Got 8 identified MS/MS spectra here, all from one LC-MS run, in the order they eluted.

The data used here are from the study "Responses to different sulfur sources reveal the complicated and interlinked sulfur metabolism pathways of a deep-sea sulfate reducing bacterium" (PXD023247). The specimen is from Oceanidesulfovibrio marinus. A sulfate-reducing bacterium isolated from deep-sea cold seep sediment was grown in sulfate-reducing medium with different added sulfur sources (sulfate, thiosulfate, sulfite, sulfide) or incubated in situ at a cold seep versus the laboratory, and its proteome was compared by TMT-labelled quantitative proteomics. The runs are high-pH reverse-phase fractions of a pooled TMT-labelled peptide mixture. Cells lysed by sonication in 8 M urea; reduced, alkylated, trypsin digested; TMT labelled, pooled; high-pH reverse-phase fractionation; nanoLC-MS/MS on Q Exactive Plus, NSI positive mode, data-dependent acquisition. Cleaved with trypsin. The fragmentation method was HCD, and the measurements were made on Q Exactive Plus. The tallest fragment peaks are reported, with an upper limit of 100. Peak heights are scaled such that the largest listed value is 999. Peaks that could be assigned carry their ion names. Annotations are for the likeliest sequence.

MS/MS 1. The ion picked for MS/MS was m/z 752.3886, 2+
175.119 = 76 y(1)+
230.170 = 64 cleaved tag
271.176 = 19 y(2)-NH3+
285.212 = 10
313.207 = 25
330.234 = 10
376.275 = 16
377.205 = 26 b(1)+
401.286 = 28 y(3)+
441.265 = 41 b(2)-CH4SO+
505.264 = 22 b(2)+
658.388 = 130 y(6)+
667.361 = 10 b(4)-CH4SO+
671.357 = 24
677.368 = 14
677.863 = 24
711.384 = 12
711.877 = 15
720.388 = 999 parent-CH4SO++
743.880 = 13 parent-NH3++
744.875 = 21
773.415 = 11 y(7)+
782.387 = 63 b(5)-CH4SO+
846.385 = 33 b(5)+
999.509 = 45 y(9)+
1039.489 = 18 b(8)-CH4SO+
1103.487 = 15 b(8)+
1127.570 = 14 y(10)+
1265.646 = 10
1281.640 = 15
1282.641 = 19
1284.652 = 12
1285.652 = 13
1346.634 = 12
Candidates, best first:
* [TMT6plex]-M[Oxidation]QPEDAGELLR (0.99)
Explained intensity: 87%
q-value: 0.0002

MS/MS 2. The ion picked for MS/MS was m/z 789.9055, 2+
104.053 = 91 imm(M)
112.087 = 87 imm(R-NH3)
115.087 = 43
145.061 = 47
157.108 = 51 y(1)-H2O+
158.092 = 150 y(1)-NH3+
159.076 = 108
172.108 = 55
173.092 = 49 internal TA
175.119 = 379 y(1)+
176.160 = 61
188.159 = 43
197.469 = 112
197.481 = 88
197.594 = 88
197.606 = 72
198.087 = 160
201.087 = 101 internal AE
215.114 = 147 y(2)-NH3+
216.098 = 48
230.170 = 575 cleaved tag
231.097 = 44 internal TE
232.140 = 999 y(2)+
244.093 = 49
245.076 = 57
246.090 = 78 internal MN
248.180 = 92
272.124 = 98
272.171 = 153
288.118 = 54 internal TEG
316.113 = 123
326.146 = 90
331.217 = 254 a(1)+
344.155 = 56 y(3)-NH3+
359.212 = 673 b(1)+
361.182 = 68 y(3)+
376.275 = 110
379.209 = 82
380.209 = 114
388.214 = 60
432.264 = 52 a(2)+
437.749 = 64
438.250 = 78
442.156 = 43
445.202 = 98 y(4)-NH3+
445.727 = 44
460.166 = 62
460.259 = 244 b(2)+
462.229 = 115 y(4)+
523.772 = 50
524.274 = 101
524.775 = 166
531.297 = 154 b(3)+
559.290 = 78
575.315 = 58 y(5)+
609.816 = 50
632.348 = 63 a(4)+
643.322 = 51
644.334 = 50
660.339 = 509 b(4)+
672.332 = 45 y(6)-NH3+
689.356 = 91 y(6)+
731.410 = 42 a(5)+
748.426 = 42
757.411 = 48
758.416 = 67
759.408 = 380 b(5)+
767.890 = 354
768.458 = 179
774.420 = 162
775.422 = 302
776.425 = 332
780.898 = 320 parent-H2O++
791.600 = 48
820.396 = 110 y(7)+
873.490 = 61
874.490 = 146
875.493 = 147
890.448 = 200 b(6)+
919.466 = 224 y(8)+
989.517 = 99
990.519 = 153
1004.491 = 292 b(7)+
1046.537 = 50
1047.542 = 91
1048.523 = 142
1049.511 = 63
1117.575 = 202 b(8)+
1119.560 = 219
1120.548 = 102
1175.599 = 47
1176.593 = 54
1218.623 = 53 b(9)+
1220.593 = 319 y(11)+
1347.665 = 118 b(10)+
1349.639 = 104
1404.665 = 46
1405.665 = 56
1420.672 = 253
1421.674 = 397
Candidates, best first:
* [TMT6plex]-ETAEVMNITEGR (0.99)
Explained intensity: 54%
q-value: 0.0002

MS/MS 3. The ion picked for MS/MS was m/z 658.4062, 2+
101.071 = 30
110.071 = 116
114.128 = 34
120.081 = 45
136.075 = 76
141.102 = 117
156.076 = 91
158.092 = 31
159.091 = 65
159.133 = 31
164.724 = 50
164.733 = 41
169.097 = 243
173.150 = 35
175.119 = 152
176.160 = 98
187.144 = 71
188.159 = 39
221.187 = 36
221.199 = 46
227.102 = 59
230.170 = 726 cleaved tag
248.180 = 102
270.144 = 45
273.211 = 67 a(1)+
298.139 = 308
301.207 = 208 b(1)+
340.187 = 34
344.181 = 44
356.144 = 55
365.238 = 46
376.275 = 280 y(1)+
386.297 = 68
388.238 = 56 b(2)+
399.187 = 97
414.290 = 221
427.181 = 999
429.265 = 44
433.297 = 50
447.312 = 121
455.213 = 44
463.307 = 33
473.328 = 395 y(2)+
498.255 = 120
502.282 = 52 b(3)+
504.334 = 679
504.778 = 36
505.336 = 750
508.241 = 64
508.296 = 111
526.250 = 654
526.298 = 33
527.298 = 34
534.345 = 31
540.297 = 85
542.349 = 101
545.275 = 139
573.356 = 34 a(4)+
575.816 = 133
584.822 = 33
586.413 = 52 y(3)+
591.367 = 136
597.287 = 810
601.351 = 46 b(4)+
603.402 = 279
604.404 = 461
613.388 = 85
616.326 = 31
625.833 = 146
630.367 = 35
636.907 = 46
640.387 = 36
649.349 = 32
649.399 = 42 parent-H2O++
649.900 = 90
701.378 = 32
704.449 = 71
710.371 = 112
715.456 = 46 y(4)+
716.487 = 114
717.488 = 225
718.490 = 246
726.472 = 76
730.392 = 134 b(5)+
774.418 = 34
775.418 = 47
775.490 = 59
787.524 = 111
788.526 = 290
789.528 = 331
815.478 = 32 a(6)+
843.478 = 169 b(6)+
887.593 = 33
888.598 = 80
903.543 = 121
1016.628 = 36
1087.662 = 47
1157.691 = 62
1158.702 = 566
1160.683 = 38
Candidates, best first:
* [TMT6plex]-ASNVEIPK[TMT6plex] (0.90)
Explained intensity: 17%
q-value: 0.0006

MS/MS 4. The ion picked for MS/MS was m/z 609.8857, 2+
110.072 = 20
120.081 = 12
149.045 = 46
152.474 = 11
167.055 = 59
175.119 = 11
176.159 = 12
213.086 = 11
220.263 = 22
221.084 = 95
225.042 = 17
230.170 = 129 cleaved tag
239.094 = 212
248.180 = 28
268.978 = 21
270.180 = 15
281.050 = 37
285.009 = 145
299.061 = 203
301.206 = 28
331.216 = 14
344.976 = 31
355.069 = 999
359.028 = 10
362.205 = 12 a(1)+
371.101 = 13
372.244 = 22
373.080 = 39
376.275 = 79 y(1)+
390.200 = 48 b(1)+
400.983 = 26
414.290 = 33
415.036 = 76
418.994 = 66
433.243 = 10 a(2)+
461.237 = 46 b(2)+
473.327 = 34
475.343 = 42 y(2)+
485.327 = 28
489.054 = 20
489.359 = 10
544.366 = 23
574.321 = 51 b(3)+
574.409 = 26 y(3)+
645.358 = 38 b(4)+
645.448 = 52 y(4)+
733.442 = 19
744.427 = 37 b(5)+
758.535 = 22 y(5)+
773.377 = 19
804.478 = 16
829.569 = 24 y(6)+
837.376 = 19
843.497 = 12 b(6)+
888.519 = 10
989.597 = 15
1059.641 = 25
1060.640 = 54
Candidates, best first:
* [TMT6plex]-C[Carbamidomethyl]AIAVVK[TMT6plex] (0.99)
Explained intensity: 19%
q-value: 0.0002

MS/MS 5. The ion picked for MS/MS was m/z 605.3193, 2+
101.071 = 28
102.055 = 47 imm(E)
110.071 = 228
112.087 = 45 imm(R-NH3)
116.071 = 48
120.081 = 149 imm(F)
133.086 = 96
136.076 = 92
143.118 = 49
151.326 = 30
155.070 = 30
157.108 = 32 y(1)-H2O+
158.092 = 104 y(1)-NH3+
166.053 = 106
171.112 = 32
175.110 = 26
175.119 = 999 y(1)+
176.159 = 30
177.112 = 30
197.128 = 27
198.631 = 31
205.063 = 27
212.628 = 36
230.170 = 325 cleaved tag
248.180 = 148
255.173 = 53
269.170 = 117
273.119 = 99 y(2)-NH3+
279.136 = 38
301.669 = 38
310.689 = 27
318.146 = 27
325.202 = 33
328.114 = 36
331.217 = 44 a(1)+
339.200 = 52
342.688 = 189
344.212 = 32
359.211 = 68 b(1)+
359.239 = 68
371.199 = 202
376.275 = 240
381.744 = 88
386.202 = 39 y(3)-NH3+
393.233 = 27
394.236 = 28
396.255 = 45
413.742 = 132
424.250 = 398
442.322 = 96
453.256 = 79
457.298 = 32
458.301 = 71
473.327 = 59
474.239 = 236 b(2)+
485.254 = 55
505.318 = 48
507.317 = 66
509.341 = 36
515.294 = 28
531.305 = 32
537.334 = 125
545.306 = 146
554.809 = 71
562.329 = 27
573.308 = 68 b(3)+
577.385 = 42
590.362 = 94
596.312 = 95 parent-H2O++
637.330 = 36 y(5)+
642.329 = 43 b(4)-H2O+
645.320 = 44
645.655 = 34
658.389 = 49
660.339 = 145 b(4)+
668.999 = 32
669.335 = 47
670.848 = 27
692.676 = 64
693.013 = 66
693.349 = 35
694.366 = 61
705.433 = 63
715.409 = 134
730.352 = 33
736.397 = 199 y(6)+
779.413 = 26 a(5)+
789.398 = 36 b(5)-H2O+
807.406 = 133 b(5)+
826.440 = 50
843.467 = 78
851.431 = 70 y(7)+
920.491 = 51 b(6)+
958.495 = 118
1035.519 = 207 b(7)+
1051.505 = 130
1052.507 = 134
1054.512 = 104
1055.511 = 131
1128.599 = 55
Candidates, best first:
* [TMT6plex]-EDVSFLDR (0.99)
Explained intensity: 37%
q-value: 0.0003

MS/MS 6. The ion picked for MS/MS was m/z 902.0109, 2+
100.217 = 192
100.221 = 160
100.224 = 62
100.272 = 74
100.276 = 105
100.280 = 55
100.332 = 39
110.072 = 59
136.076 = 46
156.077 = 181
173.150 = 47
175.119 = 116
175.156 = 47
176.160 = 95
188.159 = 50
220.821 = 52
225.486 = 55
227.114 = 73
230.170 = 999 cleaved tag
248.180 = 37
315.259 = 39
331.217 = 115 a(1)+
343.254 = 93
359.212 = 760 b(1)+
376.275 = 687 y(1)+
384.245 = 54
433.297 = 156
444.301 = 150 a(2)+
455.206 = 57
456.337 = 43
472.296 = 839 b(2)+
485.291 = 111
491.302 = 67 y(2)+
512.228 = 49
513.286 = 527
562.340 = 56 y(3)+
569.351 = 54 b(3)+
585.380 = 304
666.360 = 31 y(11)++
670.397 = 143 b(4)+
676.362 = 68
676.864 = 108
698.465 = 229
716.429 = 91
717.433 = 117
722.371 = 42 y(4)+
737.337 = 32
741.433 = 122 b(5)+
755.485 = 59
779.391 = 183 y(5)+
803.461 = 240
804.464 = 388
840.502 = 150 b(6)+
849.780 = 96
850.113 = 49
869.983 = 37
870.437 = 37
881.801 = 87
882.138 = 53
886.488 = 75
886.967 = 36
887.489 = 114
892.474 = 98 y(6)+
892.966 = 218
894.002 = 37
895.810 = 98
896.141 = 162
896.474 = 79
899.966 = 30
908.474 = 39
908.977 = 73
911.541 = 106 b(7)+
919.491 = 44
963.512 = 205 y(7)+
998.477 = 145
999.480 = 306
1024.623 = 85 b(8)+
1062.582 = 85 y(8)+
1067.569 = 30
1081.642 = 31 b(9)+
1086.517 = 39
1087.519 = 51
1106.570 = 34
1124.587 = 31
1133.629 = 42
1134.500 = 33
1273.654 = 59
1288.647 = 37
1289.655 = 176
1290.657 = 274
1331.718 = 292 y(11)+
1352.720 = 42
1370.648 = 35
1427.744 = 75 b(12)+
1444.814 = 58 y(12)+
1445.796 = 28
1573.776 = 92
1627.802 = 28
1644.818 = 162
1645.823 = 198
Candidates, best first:
* [TMT6plex]-ELPTAVALGC[Carbamidomethyl]ADK[TMT6plex] (0.99)
Explained intensity: 42%
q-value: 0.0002

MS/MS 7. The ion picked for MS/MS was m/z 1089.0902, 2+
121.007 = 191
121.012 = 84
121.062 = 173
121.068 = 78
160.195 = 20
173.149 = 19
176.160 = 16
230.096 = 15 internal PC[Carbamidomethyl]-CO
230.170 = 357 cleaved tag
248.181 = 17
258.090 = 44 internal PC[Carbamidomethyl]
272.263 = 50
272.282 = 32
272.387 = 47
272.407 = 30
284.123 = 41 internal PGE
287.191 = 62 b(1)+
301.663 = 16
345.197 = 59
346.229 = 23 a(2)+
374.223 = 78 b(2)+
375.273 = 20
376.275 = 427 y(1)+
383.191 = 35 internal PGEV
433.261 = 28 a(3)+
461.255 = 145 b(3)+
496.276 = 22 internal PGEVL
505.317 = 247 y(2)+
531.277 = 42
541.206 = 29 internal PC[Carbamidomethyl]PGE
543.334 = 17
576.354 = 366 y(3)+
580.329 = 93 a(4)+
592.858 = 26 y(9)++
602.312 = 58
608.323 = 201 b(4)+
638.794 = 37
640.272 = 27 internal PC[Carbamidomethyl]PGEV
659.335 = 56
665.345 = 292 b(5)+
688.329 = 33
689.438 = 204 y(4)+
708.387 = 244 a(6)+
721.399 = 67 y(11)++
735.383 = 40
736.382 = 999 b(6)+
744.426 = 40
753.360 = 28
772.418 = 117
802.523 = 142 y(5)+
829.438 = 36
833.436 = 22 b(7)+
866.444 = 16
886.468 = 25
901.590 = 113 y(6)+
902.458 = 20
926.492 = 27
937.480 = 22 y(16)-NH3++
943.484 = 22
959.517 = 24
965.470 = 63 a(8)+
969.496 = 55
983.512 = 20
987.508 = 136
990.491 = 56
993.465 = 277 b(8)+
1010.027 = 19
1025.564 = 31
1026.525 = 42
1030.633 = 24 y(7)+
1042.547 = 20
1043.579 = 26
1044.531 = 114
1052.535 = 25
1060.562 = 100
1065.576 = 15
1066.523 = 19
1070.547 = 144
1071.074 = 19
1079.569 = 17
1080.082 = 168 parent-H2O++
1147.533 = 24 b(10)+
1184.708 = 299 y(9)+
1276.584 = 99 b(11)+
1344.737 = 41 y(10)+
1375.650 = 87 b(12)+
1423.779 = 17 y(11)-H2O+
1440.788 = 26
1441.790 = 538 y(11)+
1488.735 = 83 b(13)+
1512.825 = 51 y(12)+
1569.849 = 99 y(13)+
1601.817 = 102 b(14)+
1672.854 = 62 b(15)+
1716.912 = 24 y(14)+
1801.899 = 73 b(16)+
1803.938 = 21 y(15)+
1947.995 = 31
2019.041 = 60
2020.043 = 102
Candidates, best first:
* [TMT6plex]-GSSFGAPC[Carbamidomethyl]PGEVLLAEK[TMT6plex] (0.99)
Explained intensity: 72%
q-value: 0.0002

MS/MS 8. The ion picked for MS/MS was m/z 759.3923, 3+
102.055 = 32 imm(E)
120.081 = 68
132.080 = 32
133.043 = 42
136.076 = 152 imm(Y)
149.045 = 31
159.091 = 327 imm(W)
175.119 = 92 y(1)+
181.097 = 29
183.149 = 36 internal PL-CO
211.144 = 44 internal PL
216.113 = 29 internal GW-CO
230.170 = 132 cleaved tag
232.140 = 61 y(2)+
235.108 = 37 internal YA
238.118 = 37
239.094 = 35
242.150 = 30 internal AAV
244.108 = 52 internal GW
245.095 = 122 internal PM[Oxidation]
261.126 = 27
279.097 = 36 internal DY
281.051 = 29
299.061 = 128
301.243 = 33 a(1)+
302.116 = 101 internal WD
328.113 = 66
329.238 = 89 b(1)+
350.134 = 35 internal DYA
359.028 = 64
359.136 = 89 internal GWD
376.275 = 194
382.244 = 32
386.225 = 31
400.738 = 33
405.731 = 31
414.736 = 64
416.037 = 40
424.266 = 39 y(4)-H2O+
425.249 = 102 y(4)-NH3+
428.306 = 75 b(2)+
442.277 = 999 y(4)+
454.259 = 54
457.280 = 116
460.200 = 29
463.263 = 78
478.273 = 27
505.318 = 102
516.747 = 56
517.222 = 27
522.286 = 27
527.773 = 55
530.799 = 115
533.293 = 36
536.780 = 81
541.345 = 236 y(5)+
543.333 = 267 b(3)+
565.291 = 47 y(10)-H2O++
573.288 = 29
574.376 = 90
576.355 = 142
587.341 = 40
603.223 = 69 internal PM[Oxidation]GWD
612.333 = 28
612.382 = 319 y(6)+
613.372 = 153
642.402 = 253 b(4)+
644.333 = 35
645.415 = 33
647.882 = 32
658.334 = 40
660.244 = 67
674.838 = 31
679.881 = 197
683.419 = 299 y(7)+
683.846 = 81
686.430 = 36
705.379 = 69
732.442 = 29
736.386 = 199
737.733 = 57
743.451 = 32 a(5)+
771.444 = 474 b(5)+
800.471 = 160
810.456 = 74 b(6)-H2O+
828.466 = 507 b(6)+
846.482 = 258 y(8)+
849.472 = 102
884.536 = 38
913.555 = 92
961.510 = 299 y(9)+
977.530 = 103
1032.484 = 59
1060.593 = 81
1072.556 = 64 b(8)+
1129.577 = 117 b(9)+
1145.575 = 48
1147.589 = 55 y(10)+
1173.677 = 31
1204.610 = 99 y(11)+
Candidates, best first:
* [TMT6plex]-VVDVEGPM[Oxidation]GWDYAAVPLGR (0.99)
Explained intensity: 61%
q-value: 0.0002
Apparently also in the isolation window: [TMT6plex]-IETLNLM[Oxidation]LQGALC[Carbamidomethyl]AEK[TMT6plex], 3+, precursor 760.09. Ions: y(1)+ 376.28, y(2)+ 505.32, y(3)+ 576.36, b(4)+ 686.43, y(4)+ 736.39, b(5)+ 800.47, y(5)+ 849.47, b(6)+ 913.56, y(7)+ 977.53, b(7)+ 1060.59, b(8)+ 1173.68